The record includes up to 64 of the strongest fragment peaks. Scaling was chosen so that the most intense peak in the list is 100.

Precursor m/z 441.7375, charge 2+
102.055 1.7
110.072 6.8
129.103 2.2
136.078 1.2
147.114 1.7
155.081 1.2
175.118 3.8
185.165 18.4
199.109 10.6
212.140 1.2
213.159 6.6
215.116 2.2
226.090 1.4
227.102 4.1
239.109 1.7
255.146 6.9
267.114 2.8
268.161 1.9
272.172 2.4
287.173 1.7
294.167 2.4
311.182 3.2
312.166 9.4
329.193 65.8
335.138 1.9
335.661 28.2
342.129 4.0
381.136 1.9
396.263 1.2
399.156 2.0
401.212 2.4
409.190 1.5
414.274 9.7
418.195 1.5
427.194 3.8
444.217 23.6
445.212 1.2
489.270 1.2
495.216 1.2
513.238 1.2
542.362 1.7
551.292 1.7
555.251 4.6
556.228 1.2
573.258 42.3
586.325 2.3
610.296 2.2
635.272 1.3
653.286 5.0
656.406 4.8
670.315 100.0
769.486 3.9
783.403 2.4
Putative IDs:
1. VLPEDGPR (very strong)
Formula: C38H63N11O13; Error: -0.3 ppm; Backbone bonds with an ion: 7 of 7; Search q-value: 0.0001; Order not shown by the fragments: none
Annotated peaks:
102.055 1.7 (immonium E)
110.072 6.8 (n/a)
129.103 2.2 (n/a)
136.078 1.2 (n/a)
147.114 1.7 (n/a)
155.081 1.2 (int GP)
175.118 3.8 (y1)
185.165 18.4 (a2)
199.109 10.6 (int PE-28)
212.140 1.2 (n/a)
213.159 6.6 (b2)
215.116 2.2 (n/a)
226.090 1.4 (n/a)
227.102 4.1 (int PE)
239.109 1.7 (n/a)
255.146 6.9 (y2-17)
267.114 2.8 (n/a)
268.161 1.9 (n/a)
272.172 2.4 (y2)
287.173 1.7 (n/a)
294.167 2.4 (n/a)
311.182 3.2 (y3-18)
312.166 9.4 (y3-17)
329.193 65.8 (y3)
335.138 1.9 (n/a)
335.661 28.2 (y6^2)
342.129 4.0 (int PED)
381.136 1.9 (n/a)
396.263 1.2 (n/a)
399.156 2.0 (n/a)
401.212 2.4 (n/a)
409.190 1.5 (n/a)
414.274 9.7 (n/a)
418.195 1.5 (n/a)
427.194 3.8 (y4-17)
444.217 23.6 (y4)
445.212 1.2 (n/a)
489.270 1.2 (n/a)
495.216 1.2 (n/a)
513.238 1.2 (n/a)
542.362 1.7 (n/a)
551.292 1.7 (n/a)
555.251 4.6 (y5-18)
556.228 1.2 (y5-17)
573.258 42.3 (y5)
586.325 2.3 (n/a)
610.296 2.2 (n/a)
635.272 1.3 (n/a)
653.286 5.0 (y6-17)
656.406 4.8 (n/a)
670.315 100.0 (y6)
769.486 3.9 (n/a)
783.403 2.4 (y7)

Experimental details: The sample analysed here came from Oryctolagus cuniculus. Sample details: strain: paternal line R; material: seminal plasma; extract: 1D SDS-PAGE gel slices, in-gel trypsin digest. Protein digestion was performed with trypsin. Spectra were acquired on TripleTOF 5600.